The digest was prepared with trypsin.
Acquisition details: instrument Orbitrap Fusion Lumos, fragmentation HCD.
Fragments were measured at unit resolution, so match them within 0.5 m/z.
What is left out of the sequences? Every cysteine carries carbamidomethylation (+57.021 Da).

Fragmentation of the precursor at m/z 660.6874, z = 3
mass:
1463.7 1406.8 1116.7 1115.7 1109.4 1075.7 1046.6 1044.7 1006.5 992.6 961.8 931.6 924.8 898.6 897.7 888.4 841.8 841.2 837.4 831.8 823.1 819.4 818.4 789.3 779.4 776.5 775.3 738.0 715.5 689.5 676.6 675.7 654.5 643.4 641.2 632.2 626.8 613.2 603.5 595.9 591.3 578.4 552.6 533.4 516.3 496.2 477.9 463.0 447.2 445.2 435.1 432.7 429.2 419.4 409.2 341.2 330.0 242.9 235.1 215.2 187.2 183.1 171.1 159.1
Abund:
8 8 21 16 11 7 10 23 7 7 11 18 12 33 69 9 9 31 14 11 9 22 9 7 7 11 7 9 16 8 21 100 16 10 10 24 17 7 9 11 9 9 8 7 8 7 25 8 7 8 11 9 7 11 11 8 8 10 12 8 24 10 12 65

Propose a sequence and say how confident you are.
SVLESDPHALIEGMLIGAK
Match confidence: 99%

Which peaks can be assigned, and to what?
689.5 is y7; 818.4 is y8; 931.6 is y9; 1044.7 is y10; 1115.7 is y11; 626.8 is y12^2+; 675.7 is y13^2+; 776.5 is y15^2+; 841.2 is y16^2+; 897.7 is y17^2+; 187.2 is b2; 429.2 is b4; 215.2 is b4^2+; 516.3 is b5; 613.2 is b6-H2O; 159.1 is a2; 837.4 is a8

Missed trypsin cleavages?
The peptide contains none.